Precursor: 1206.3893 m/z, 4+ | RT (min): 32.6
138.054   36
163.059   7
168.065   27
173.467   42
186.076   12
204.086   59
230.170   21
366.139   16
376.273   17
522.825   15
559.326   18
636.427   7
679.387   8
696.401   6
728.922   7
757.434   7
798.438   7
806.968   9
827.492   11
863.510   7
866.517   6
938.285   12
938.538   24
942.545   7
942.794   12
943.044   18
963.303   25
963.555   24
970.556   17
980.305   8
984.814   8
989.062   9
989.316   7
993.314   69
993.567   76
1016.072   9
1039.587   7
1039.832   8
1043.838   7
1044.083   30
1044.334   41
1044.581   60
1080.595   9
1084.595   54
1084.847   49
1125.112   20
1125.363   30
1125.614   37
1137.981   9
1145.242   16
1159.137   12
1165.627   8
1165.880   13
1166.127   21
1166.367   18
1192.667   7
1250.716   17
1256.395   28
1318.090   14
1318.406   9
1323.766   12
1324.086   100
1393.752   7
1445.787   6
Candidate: (tmt)-TLDAGK(tmt)PESVGVIVDYVDK(tmt)N(HexNAc2Hex4)LTEFIK(tmt) picked at isotope +1 (strong, 90%)
Elemental formula: C201[13C]16H354N36[15N]4O80
Backbone bonds with an ion: 12 of 25
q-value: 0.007
Protein: Peptide hydrolase (CTHT_0036100, G0S799)
Position in protein: 285-310
Protein's organism: Chaetomium thermophilum
Residues the ladder does not order: T1-D3, A4-K6, P7-S9, V14-D15, Y16-D18, K19-L21, T22-E23, F24-I25
Peak identities:
mz,ion
138.054,oxonium HexNAc fragment
168.065,oxonium HexNAc-2H2O
186.076,oxonium HexNAc-H2O
204.086,oxonium HexNAc
230.170,intact tag
366.139,oxonium HexHexNAc
376.273,y_1
522.825,b_6(2+)
559.326,b_3
636.427,y_3
679.387,b_9(2+)
728.922,b_10(2+)
757.434,b_11(2+)
806.968,b_12(2+)
863.510,b_13(2+)
866.517,y_5
942.545,Y0(4+)
942.794,Y0(4+) iso1
943.044,Y0(4+) iso2
970.556,b_15(2+)
993.314,Y1(4+)
993.567,Y1(4+) iso1
1044.083,Y2(4+)
1044.334,Y2(4+) iso1
1044.581,b_23(3+)
1084.595,Y3(4+)
1084.847,Y3(4+) iso1
1125.112,Y4(4+)
1125.363,Y4(4+) iso1
1125.614,Y4(4+) iso2
1159.137,b_18(2+)
1165.627,Y5(4+)
1165.880,Y5(4+) iso1
1166.127,Y5(4+) iso2
1256.395,Y0(3+)
1324.086,Y1(3+)
1445.787,Y3(3+)

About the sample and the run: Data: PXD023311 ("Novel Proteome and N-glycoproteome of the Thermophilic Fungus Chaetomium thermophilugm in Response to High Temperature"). Organism of origin: Thermochaetoides thermophila. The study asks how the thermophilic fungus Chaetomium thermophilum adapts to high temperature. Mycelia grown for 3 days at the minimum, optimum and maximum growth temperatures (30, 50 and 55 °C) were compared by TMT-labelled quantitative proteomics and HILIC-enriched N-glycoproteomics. Conditions of this sample: strain: CGMCC 3.17990; material: mycelium; medium: CCM medium; time: 3 days growth; temperature: 30, 50 and 55 °C mixed in one TMT set; fraction: 9. The digest was prepared with trypsin. The fragmentation method was HCD, and the measurements were made on Q Exactive Plus.